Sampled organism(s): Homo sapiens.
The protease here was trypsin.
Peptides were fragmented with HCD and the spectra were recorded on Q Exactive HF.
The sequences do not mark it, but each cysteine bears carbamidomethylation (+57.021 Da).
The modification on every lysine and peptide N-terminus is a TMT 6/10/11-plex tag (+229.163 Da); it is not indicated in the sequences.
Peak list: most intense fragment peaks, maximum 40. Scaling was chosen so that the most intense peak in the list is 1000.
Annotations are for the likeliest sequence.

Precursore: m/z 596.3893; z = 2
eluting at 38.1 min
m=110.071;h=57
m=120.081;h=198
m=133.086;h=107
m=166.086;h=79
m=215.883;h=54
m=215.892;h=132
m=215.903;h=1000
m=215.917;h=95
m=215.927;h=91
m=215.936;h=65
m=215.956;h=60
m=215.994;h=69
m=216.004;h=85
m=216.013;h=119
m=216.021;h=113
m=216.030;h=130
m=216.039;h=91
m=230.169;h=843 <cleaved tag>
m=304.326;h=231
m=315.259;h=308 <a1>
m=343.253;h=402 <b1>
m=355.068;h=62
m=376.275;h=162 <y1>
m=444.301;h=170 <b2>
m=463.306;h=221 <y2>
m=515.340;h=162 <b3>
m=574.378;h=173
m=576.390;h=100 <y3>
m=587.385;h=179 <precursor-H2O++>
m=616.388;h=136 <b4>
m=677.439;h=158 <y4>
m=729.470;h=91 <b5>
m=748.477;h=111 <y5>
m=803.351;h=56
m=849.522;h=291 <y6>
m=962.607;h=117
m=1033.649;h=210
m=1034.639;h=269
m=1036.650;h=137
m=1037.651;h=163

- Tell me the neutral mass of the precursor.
  It is 1190.764 Da, since (m/z − 1.00728) × 2 gives that value.

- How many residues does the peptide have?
  Residue count: 7.

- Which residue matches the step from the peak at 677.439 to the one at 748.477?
  The two peaks differ by 71.038; this matches alanine (A), residue mass 71.037.

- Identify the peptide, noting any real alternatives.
  LTATLSK (0.99)

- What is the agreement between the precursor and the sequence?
  The error is 0.0 ppm relative to the theoretical m/z of 596.3893.

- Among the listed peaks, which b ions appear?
  b1, b2, b3, b4 and b5.

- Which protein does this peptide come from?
  Immunoglobulin heavy constant alpha 1 (IGHA1, P01876), residues 215 to 221.

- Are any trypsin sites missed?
  Missed cleavages: none.